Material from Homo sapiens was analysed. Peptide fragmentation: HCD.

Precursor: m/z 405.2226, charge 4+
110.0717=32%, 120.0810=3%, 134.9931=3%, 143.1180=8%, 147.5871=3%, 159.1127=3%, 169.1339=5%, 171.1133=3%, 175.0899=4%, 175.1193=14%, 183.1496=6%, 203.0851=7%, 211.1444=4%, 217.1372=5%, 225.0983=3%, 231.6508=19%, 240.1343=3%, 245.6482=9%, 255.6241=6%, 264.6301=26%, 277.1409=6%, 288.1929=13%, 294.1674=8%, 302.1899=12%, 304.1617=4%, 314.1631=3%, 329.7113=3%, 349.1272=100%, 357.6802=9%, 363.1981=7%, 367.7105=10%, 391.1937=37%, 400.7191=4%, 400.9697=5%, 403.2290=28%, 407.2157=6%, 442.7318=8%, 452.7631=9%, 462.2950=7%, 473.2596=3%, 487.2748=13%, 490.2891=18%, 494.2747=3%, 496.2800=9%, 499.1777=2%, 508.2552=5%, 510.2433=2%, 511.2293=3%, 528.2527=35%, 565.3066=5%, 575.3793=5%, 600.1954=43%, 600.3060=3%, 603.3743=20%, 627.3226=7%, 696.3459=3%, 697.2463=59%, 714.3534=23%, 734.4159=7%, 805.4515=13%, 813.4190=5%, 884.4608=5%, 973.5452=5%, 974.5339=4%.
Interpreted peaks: 175.1193 y1, 304.1617 y2, 391.1937 y3, 528.2527 y4, 264.6301 y4 2+, 627.3226 y5, 314.1631 y5 2+, 714.3534 y6, 357.6802 y6 2+, 813.4190 y7, 407.2157 y7 2+, 884.4608 y8, 442.7318 y8 2+, 508.2552 y9 2+, 494.2747 y13 3+, 294.1674 b2, 147.5871 b2 2+, 490.2891 b4, 245.6482 b4 2+, 603.3743 b5, 302.1899 b5 2+, 734.4159 b6, 367.7105 b6 2+, 805.4515 b7, 403.2290 b7 2+, 452.7631 b8 2+, 496.2800 b9 2+, 510.2433 y4-H2O, 511.2293 y4-NH3, 255.6241 y4-H2O 2+, 696.3459 y6-H2O, 277.1409 b2-NH3, 473.2596 b4-NH3, 973.5452 b9-H2O, 974.5339 b9-NH3, 487.2748 b9-H2O 2+, 462.2950 a4, 575.3793 a5, 400.7191 prec-H2O 4+, 400.9697 prec-NH3 4+, 143.1180 internal AV-CO, 171.1133 internal AV, 175.0899 internal MA-CO, 203.0851 internal MA, 225.0983 internal HS, 110.0717 imm. H
Peptide: HRPVLMAVSVHSER
ID confidence: very strong, 99%
Monoisotopic mass: 1616.8569 Da; Matched intensity: 61%; Cleavages seen: 12 of 13; From protein: Epithelial sodium channel subunit delta (SCNN1D, P51172); Residues: 276-289; Species: Homo sapiens